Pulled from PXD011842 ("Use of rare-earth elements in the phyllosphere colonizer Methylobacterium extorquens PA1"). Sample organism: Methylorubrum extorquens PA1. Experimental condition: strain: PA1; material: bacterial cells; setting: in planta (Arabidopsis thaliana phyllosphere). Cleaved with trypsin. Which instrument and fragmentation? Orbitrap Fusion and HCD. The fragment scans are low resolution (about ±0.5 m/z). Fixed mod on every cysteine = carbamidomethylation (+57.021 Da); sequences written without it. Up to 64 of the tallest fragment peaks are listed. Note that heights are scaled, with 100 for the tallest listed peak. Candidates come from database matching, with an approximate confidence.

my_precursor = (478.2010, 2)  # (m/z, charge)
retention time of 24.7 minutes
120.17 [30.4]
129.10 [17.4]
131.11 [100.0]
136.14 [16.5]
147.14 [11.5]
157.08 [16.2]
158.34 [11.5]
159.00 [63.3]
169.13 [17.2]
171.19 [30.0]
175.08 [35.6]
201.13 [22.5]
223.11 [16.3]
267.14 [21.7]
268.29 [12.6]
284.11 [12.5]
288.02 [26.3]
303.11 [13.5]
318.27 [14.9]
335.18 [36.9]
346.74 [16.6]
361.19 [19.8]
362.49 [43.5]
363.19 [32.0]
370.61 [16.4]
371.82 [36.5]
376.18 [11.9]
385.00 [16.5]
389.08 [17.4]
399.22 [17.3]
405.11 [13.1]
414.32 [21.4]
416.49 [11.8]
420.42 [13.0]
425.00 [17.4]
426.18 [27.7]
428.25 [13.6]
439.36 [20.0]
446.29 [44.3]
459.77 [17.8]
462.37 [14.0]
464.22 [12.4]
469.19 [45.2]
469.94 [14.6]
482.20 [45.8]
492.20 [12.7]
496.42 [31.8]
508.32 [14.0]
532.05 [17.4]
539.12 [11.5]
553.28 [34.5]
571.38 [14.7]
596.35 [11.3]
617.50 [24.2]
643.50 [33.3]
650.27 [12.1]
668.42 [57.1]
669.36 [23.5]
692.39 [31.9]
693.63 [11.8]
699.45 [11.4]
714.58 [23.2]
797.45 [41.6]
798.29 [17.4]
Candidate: SAEDAFCR (0.99)
Modified residues: only the fixed ones
Precursor error: +1.0 ppm
Explained intensity: 40%
Bond coverage: 6 of 7
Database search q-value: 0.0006
Order not shown by the fragments: S1-A2
Matched peaks:
mz,ion
120.17,F immonium
131.11,a2
157.08,y1-H2O
159.00,b2
175.08,y1
288.02,b3
335.18,y2
399.22,y6^2
464.22,y3-H2O
469.19,parent-H2O^2
482.20,y3
553.28,y4
668.42,y5
669.36,y5 M+1
797.45,y6
798.29,y6 M+1